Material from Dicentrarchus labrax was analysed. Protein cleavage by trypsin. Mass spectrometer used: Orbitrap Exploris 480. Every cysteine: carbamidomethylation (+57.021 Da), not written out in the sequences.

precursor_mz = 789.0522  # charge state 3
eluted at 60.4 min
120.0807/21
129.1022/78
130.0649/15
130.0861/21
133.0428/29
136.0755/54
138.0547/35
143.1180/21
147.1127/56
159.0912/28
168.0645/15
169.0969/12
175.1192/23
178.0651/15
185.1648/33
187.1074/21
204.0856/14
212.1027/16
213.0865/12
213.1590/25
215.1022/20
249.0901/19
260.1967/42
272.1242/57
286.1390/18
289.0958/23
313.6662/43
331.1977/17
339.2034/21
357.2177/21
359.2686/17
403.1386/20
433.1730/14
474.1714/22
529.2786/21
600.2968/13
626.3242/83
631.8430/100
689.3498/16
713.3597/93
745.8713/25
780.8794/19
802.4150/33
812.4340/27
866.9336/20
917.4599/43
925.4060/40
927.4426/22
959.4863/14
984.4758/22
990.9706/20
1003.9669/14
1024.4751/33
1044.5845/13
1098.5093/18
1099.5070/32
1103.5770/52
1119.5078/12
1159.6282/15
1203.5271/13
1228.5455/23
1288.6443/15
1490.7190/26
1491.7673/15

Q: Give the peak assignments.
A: y1+ = 147.1127; y2+ = 260.1967; y3+ = 359.2686; y10+ = 1159.6282; y13+ = 1490.7190; y13++ = 745.8713; y14++ = 802.4150; y15++ = 866.9336; y16++ = 917.4599; y17++ = 990.9706; b2+ = 215.1022; b3+ = 272.1242; y1-H2O+ = 129.1022; y1-NH3+ = 130.0861; a2+ = 187.1074; int. DGL = 286.1390; int. DGLM[Oxidation] = 433.1730

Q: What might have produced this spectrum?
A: VDGLM[Oxidation]TEIDDTDDNNTKLVLK
Probability correct: 0.99
Other possibilities: n/a

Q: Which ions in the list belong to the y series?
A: y1, y2, y3, y10, y13, y14, y15, y16 and y17.